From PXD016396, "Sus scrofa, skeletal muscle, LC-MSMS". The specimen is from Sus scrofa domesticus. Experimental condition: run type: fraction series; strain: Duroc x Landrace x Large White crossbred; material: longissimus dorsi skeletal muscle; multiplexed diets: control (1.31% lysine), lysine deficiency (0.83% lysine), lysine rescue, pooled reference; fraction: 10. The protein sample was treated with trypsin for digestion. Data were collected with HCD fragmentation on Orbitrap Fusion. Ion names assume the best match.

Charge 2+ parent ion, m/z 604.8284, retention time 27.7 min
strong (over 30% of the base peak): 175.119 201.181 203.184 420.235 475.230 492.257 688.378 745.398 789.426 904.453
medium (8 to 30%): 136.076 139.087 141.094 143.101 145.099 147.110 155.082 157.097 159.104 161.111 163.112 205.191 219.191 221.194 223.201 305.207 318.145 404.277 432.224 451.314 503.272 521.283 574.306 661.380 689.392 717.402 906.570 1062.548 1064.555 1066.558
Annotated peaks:
175.119  y1+
492.257  y4+
688.378  y6+
789.426  y7+
521.283  b2+
717.402  b4+
475.230  y4-NH3+
503.272  b2-H2O+
155.082  internal PG
318.145  internal PGY
136.076  imm(Y)
Candidates: {"(+304.21)-DTPVPGYR": "firm"}
Mods: an iTRAQ 8-plex tag on the N-terminus
Theoretical neutral mass: 1207.6504 Da
Precursor mass error: -6.7 ppm
Share of listed intensity explained: 37%
Neutral mass: 1207.642 Da
Termini: one end was not made by the enzyme
Order not fixed by the main ion series: P3-V4, P5-Y7